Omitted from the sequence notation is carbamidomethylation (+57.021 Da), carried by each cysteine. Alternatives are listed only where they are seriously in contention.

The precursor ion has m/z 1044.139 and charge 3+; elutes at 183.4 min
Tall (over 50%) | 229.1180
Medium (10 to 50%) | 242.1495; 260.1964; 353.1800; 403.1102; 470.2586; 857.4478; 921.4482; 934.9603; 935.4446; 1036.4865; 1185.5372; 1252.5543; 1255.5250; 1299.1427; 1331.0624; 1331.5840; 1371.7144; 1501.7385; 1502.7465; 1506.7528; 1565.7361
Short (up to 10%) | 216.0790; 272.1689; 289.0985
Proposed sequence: VELQCMGVDDDGFVSLLTDDGGM(+15.99)REDIK
Conf.: 0.90
Modifications: oxidation on M23
Explained intensity: 74%
Cleavages seen: 9 of 27
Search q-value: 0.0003
Precursor neutral mass: 3129.395 Da
Stretches of unproven order: V1-E2, L3-Q4, C5-M6, G7-D11, G12-V14, S15-L17, T18-D19, G21-D26, I27-K28
Assigned peaks: 229.1180 = b2 | 242.1495 = int(LQ) | 260.1964 = y2 | 289.0985 = int(QC) | 403.1102 = int(DDDG) | 470.2586 = b4 | 857.4478 = y8-CH4SO | 921.4482 = y8 | 934.9603 = y17^2 | 1036.4865 = y9 | 1185.5372 = y22^2 | 1252.5543 = y11 | 1331.0624 = y24^2 | 1501.7385 = y14-CH4SO | 1502.7465 = y14-CH4SO iso1 | 1565.7361 = y14

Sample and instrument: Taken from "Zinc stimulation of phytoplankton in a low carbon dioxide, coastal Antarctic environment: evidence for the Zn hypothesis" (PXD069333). Experimental condition: organism: marine phytoplankton community (marine metagenome); material: seawater particulate biomass on GFF filter; setting: coastal Antarctic surface ocean, shipboard incubation. The digest was prepared with trypsin. Acquisition was done on Orbitrap Fusion.